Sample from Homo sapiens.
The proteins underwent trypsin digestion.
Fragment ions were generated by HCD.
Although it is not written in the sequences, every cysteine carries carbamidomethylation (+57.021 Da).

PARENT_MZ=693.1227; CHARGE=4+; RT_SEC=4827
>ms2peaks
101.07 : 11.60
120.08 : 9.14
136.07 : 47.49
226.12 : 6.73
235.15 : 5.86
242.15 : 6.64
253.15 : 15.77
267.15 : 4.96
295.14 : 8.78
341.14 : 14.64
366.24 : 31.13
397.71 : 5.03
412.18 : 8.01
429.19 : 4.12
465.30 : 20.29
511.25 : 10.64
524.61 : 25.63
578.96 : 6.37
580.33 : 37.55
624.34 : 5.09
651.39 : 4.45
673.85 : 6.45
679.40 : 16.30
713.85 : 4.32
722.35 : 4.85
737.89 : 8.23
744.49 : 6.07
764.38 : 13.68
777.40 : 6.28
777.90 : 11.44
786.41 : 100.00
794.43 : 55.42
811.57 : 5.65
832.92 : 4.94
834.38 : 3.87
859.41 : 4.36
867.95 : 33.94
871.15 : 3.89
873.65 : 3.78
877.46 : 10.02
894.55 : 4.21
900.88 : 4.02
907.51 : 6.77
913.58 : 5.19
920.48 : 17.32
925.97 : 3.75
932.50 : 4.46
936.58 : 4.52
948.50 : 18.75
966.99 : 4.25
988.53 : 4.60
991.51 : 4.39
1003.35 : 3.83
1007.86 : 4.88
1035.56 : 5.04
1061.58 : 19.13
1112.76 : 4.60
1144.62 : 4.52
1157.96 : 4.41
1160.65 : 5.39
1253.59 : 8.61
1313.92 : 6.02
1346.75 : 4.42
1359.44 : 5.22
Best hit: (ac)-PLLVDVDLQYPQDAVLALTQNHHK
Reliability: 99%
Calculated monoisotopic mass: 2768.4497 Da; Precursor mass error: +4.3 ppm; From protein: Inter-alpha-trypsin inhibitor heavy chain H1 (ITIH1, P19827); Location: 478-501; Taxon: Homo sapiens; Neutral mass: 2768.462 Da; Stretches of unproven order: P1-L2, D13-A14, T19-K24
Peaks accounted for:
786.41,y14^2+
794.43,b7
136.07,imm Y
580.33,b5
867.95,y15^2+
366.24,b3
524.61,y14^3+
465.30,b4
1061.58,y9
948.50,y8
679.40,b6
253.15,b2
341.14,internal-PQD
764.38,y6
101.07,imm Q
777.90,y14-NH3^2+
511.25,internal-PQDAV
877.46,y7
737.89,y13^2+
412.18,internal-PQDA
907.51,b8
226.12,internal-PQ
242.15,internal-LQ
673.85,y12^2+
578.96,y15^3+
777.40,y14-H2O^2+
235.15,b2-H2O
1160.65,y10
624.34,internal-PQDAVL
1035.56,b9
267.15,y2-NH3
988.53,y17^2+